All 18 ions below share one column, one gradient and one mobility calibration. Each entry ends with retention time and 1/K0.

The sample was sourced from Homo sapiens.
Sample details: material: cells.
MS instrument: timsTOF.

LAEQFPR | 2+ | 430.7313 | 23.4 min | 0.784
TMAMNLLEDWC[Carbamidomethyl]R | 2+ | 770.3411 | 76.3 min | 1.039
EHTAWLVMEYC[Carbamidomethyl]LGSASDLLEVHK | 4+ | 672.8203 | 80.3 min | 0.859
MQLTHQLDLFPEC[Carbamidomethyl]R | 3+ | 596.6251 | 57.2 min | 0.812
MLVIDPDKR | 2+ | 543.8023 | 28.8 min | 0.919
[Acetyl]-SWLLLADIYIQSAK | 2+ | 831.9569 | 74.2 min | 1.096
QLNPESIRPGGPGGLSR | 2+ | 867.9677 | 33.6 min | 1.100
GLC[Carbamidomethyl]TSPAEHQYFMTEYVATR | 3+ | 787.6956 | 51.2 min | 0.940
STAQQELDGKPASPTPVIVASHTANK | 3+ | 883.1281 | 29.5 min | 1.049
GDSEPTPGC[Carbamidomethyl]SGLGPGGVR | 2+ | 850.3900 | 26.6 min | 1.057
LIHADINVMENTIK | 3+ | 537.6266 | 49.4 min | 0.840
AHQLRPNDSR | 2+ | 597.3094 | 6.5 min | 0.919
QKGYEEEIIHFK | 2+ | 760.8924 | 33.4 min | 1.064
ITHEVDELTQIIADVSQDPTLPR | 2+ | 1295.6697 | 83.8 min | 1.336
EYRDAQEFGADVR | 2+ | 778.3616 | 23.9 min | 1.018
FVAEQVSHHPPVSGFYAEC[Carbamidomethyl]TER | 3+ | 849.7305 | 37.9 min | 1.033
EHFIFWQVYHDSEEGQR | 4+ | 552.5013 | 56.3 min | 0.807
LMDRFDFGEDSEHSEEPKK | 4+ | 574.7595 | 31.2 min | 0.829